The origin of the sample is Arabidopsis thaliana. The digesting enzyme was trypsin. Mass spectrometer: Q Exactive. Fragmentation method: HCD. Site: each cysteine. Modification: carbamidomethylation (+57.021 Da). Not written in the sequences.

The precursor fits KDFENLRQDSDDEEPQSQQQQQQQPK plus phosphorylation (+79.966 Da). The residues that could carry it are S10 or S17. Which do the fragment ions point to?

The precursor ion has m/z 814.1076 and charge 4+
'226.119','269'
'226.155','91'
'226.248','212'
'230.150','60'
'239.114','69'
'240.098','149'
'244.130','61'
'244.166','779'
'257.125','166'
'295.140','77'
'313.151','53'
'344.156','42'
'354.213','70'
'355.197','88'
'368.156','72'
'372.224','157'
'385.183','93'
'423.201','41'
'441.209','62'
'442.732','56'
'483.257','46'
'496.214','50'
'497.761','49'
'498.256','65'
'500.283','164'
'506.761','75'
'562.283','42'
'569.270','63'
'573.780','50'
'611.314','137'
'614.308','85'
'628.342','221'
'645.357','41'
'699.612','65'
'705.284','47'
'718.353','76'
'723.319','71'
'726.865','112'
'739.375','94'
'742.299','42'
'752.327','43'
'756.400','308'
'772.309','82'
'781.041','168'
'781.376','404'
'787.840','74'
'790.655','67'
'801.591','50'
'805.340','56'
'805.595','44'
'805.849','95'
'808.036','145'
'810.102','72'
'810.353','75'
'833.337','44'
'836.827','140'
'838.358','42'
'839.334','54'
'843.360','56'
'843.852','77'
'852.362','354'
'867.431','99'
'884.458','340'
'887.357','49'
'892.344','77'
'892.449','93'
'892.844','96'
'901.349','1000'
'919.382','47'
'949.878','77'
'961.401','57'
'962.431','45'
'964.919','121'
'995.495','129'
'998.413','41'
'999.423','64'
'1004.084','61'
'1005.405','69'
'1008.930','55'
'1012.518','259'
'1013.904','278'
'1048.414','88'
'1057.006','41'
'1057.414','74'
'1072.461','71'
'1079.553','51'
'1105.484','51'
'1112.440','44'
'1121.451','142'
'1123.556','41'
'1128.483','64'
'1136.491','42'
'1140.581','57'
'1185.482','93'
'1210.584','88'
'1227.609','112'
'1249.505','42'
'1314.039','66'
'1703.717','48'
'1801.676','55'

KDFENLRQDS[+79.9663]DDEEPQSQQQQQQQPK, with S10 as the site. A modification at S10 accounts for b13^2 at 836.827, b14^2 at 901.349 and b16^2 at 1013.904, whereas one at S17 does not.

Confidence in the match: very strong
Interpreted peaks: 226.119 (b2-H2O); 226.155 (y2-H2O); 244.130 (b2); 244.166 (y2); 257.125 (internal QQ); 295.140 (internal PQS-H2O); 313.151 (internal PQS); 344.156 (internal QSQ); 354.213 (y3-H2O); 355.197 (y3-NH3); 372.224 (y3); 385.183 (internal QQQ); 441.209 (internal PQSQ); 442.732 (y7^2); 483.257 (y4-NH3); 500.283 (y4); 506.761 (y8^2); 562.283 (y9-NH3^2); 569.270 (internal PQSQQ); 573.780 (b9^2); 611.314 (y5-NH3); 614.308 (y10^2); 628.342 (y5); 705.284 (b17^3); 718.353 (y12-NH3^2); 723.319 (b12-H3PO4^2); 726.865 (y12^2); 739.375 (y6-NH3); 756.400 (y6); 772.309 (b12^2); 787.840 (b13-H3PO4^2); 790.655 (b19^3); 833.337 (b20^3); 836.827 (b13^2); 852.362 (b14-H3PO4^2); 867.431 (y7-NH3); 884.458 (y7); 892.344 (b14-H2O^2); 892.844 (b14-NH3^2); 901.349 (b14^2); 949.878 (b15^2); 961.401 (b23^3); 964.919 (b16-H3PO4^2); 995.495 (y8-NH3); 1004.084 (b24^3); 1012.518 (y8); 1013.904 (b16^2); 1048.414 (b17-H2O^2); 1057.414 (b17^2); 1072.461 (b18-H3PO4^2); 1112.440 (b18-H2O^2); 1121.451 (b18^2); 1123.556 (y9-NH3); 1136.491 (b19-H3PO4^2); 1140.581 (y9); 1185.482 (b19^2); 1210.584 (y10-NH3); 1227.609 (y10); 1249.505 (b20^2); 1703.717 (b14-H3PO4); 1801.676 (b14)